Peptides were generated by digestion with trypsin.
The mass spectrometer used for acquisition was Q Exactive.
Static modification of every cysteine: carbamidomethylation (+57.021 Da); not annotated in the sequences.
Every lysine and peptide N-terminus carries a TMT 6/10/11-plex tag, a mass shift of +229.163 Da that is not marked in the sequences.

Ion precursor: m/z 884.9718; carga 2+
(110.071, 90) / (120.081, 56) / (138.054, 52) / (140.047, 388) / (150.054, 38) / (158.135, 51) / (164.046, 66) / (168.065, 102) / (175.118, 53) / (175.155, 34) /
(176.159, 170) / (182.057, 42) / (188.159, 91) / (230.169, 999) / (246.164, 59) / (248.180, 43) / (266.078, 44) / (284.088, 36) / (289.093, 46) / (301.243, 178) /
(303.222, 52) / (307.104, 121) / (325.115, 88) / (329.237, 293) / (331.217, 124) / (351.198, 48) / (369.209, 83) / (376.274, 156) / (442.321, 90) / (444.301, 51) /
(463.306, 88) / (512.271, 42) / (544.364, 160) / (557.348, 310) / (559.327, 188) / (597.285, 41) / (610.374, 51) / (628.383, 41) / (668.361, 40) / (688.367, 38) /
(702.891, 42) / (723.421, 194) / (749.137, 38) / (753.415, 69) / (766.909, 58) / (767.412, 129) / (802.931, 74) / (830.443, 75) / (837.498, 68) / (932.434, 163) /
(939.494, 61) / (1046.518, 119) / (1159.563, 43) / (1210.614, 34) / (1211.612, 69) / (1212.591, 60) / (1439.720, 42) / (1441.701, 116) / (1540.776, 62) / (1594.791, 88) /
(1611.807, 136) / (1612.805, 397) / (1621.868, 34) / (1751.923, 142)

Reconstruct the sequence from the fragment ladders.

Precursor m/z 884.9718 at 2+ works out to 1767.929 Da neutral mass.

y ladder as read from the C-terminus, with water plus a proton (19.018) as the base:
y1 376.274: +357.256 = K(+229.16)
y2 463.306: +87.032 = S
y3 610.374: +147.068 = F
y5 837.498: +227.124 = possibly A + R, or L/I + N, or Q + V
y ion 1210.614: +373.116 = unidentified residues
From: last y ion; to: whole peptide (MH+); difference: 558.32 = unidentified residues

b series, N-terminal end first, starting from the mass of a proton (1.007):
b1 331.217: +330.210 = T with the terminal +229.16
b2 444.301: +113.084 = L/I
b3 559.327: +115.026 = D
b4 688.367: +129.040 = E
b6 932.434: +244.067 = possibly D + E
b8 1159.563: +227.129 = possibly A + R, or L/I + N, or Q + V
MH+ - H2O - last b ion: 591.36 = unidentified residues

Partial sequence: TLDE<244.067><227.129>FSK. I and L are not distinguished.

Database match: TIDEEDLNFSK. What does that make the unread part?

- ED: calculated 244.070, observed 244.067
- LN: calculated 227.127, observed 227.129
The whole peptide comes to 1767.930 Da, against 1767.929 measured.

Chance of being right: 99%
Annotated peaks: immonium F 120.081 | whole tag 230.169 | a1 303.222 | b1 331.217 | y1 376.274 | b2 444.301 | y2 463.306 | b3 559.327 | y3 610.374 | b4 688.367 | y5 837.498 | b6 932.434 | b8 1159.563 | y8 1210.614